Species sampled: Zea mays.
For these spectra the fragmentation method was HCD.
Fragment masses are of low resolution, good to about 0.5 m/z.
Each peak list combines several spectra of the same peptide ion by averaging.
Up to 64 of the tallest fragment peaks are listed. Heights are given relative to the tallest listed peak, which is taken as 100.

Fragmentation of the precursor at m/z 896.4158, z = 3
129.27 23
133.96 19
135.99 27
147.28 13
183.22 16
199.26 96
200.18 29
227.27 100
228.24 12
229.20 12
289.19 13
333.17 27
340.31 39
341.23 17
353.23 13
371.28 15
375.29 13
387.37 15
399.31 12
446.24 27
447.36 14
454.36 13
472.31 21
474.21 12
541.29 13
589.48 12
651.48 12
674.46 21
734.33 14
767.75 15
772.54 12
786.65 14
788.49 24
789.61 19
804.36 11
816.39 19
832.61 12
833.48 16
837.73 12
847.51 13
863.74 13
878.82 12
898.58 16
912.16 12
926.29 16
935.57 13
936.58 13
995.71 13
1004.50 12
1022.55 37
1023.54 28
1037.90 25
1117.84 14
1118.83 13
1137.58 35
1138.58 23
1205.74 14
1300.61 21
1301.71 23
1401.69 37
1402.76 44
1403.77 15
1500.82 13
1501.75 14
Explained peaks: 129.27 [y1-H2O], 147.28 [y1], 199.26 [a2], 227.27 [b2], 340.31 [b3], 371.28 [y3], 454.36 [y4-H2O], 472.31 [y4], 674.46 [y6], 788.49 [y7], 833.48 [b14++], 898.58 [b8], 935.57 [y8], 1004.50 [y9-H2O], 1022.55 [y9], 1023.54 [y9 isotope], 1037.90 [y18++], 1137.58 [y10], 1138.58 [y10 isotope], 1300.61 [y11], 1401.69 [y12], 1500.82 [y13], 1501.75 [y13 isotope]
Putative IDs:
1) LILLC(+57.02)GDLC(+57.02)Q(+0.98)VTYDSFNSDTHSK: tentative, 60%
2) LILLC(+57.02)GDLC(+57.02)QVTYDSFN(+0.98)SDTHSK: doubtful, 35%